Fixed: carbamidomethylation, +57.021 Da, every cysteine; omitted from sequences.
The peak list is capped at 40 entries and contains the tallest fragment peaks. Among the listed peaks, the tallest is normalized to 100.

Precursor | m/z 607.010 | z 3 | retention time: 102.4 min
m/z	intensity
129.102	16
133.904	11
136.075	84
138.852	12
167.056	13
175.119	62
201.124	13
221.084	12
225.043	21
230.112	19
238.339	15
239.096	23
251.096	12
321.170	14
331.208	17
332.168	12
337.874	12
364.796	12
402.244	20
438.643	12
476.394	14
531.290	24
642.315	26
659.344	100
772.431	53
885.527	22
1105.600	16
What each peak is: 175.119 y1 +R, 331.208 y3 +GV, 402.244 y4 +A, 531.290 y5 +E, 659.344 y6 +Q, 772.431 y7 +I, 885.527 y8 +L, 1105.600 y10 +GY, 201.124 b2 +IS, 332.168 b3 +M, 642.315 y6-NH3, 321.170 y6-H2O++, 136.075 immonium Y
Matches:
- ISMLAVVGYLIQEAGVR: 99%
PTMs: none
Elemental formula: C82H139N21O23S
Calculated monoisotopic mass: 1818.0073 Da
From protein: Uncharacterized protein (PTTT1_LOCUS19954, A0A8J9SUV6)
Protein positions: 73-89

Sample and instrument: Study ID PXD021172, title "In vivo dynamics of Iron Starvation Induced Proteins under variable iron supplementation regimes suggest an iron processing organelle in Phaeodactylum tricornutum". The specimen is from Phaeodactylum tricornutum. Sample conditions: material: cells. Peptides were generated by digestion with trypsin. Source instrument: Q Exactive Plus.